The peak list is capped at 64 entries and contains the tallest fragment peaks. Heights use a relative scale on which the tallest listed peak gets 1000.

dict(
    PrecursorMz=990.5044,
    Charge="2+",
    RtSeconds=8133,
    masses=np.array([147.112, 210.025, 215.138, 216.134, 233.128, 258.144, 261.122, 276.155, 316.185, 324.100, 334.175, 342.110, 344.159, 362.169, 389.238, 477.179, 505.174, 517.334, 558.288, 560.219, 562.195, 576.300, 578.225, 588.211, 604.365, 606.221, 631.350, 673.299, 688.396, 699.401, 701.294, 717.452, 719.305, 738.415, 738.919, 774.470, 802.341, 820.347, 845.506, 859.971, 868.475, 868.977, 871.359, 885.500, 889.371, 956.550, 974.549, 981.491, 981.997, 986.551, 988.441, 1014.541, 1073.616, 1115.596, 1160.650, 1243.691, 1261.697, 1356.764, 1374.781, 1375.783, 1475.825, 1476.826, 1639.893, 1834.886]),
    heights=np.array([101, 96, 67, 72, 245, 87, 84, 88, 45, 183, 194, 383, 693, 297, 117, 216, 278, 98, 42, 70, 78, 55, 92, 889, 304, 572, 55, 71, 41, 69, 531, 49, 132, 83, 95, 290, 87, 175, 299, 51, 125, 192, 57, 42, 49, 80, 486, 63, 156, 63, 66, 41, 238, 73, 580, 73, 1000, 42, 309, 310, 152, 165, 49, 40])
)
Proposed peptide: C[Pyro-carbamidomethyl]TPYTLTSVEAGISKLEK, probability 75%
Precursor neutral mass: 1978.994 Da
Assigned peaks: y1 147.112; internal TL 215.138; internal SK 216.134; internal PY-CO 233.128; y2-H2O 258.144; internal PY 261.122; y2 276.155; internal TLT 316.185; b3-H2O 324.100; b3 342.110; internal TPY-H2O 344.159; internal TPY 362.169; y3 389.238; a4 477.179; b4 505.174; y4 517.334; internal PYTLT 576.300; a5 578.225; b5-H2O 588.211; y5 604.365; b5 606.221; y12++ 631.350; b6-H2O 701.294; y6 717.452; b6 719.305; y14++ 738.415; y14++ isotope 738.919; y7 774.470; b7-H2O 802.341; b7 820.347; y8 845.506; y16++ 868.475; y16++ isotope 868.977; b8-H2O 889.371; y9 974.549; precursor-H2O++ 981.491; b9-H2O 988.441; y10 1073.616; y11 1160.650; y12-H2O 1243.691; y12 1261.697; y13-H2O 1356.764; y13 1374.781; y13 isotope 1375.783; y14 1475.825; y14 isotope 1476.826

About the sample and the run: The study's record names Leishmania tarentolae and Trypanosoma cruzi cruzi. Proteins were digested with trypsin. The instrument in this experiment was Q Exactive.